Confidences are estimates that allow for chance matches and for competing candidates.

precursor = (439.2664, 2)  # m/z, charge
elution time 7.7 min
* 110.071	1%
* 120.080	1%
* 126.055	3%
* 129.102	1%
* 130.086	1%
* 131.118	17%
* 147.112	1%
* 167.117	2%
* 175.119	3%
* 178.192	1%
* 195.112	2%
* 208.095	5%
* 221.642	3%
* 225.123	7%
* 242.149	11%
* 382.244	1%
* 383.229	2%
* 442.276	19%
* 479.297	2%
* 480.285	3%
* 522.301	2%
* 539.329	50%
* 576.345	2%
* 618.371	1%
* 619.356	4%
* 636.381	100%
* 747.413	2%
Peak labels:
175.119	y1
442.276	y4
221.642	y4^2
539.329	y5
636.381	y6
242.149	b2
522.301	y5-NH3
619.356	y6-NH3
747.413	y7-NH3
225.123	b2-NH3
167.117	internal PP-CO
195.112	internal PP
Best candidate: LQPPPLGR (tentative, 50%) / LQPPPIGR (tentative, 50%)
Leucine and isoleucine cannot be told apart here.

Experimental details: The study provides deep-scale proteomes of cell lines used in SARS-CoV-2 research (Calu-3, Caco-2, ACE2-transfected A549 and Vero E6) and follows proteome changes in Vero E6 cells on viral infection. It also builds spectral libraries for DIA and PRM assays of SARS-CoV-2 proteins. The digest was prepared with trypsin. Instrument of acquisition: Orbitrap Fusion Lumos.